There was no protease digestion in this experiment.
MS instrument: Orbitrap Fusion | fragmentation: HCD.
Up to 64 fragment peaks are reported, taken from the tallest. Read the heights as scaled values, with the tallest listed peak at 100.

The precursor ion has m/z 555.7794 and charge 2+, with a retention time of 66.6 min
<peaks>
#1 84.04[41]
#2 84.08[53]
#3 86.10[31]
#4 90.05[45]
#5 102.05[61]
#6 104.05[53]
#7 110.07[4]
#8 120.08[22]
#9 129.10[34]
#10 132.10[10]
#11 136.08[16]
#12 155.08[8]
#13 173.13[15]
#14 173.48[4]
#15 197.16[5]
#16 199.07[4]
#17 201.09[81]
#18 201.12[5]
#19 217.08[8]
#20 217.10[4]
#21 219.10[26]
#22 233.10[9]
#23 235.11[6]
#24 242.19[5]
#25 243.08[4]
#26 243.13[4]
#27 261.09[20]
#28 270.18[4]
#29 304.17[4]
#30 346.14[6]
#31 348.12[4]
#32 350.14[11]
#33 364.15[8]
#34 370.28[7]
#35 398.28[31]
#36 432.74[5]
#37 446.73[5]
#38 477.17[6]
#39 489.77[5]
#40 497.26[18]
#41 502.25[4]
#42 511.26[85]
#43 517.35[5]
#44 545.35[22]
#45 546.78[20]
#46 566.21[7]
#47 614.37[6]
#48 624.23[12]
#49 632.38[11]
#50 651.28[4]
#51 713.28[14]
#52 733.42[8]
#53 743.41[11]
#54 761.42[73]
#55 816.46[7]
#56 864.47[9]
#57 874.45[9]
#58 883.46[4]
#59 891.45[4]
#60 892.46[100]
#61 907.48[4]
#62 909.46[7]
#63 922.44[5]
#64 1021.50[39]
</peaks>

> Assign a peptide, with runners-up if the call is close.
* KLGVFSEMEA, secure

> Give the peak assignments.
E-H2O immonium (84.04); K-NH3 immonium (84.08); L/I immonium (86.10); y1 (90.05); E immonium (102.05); M immonium (104.05); F immonium (120.08); internal SE-H2O (199.07); y2-H2O (201.09); internal SE (217.08); internal FS-H2O (217.10); y2 (219.10); internal EM-CO (233.10); internal FS (235.11); b2 (242.19); internal EM-H2O (243.08); internal EM (261.09); internal LGV (270.18); internal GVF (304.17); internal FSE-H2O (346.14); internal SEM (348.12); y3 (350.14); internal FSE (364.15); a4 (370.28); b4 (398.28); b8^2 (446.73); internal SEME (477.17); b9-H2O^2 (502.25); b9^2 (511.26); a5 (517.35); b5 (545.35); prec-H2O^2 (546.78); y5 (566.21); b6-H2O (614.37); b6 (632.38); y6 (713.28); a7 (733.42); b7-H2O (743.41); b7 (761.42); a8 (864.47); b8-H2O (874.45); b8 (892.46); b9 (1021.50)